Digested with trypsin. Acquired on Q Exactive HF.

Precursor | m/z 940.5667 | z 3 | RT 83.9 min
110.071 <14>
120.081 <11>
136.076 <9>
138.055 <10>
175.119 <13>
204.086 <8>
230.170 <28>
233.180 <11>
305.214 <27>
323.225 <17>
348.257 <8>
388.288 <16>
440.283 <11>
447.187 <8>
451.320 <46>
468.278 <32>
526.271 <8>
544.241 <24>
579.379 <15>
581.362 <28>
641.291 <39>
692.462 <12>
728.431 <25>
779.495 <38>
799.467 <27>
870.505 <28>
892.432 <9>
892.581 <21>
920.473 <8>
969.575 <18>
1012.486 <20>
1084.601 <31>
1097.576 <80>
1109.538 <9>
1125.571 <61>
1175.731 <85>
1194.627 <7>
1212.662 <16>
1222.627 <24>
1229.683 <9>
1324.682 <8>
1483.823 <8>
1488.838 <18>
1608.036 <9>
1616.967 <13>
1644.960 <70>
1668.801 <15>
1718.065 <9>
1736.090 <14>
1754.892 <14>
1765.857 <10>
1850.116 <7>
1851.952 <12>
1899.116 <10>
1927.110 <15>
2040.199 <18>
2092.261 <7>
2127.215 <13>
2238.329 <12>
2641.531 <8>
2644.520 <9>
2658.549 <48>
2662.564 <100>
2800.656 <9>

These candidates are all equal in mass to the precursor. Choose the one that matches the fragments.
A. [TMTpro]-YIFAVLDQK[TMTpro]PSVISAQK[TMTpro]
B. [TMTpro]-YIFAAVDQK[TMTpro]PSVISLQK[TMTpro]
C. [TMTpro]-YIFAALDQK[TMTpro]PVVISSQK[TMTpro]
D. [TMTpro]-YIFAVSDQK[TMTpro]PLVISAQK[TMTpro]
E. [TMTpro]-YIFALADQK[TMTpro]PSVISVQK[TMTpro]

Answer B: [TMTpro]-YIFAAVDQK[TMTpro]PSVISLQK[TMTpro]. Matched b and y fragment ions: 7 for A, 18 for B, 8 for C, 7 for D and 7 for E.

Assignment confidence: 0.99
Labelled peaks:
120.08: imm(F)
136.08: imm(Y)
305.21: cleaved tag
440.28: a1
451.32: y1
468.28: b1
579.38: y2
581.36: b2
692.46: y3
728.43: b3
779.50: y4
799.47: b4
870.51: b5
892.58: y5
969.58: b6
1084.60: b7
1175.73: y8
1212.66: b8
1608.04: y9
1616.97: a9
1644.96: b9
1736.09: y10
2092.26: y14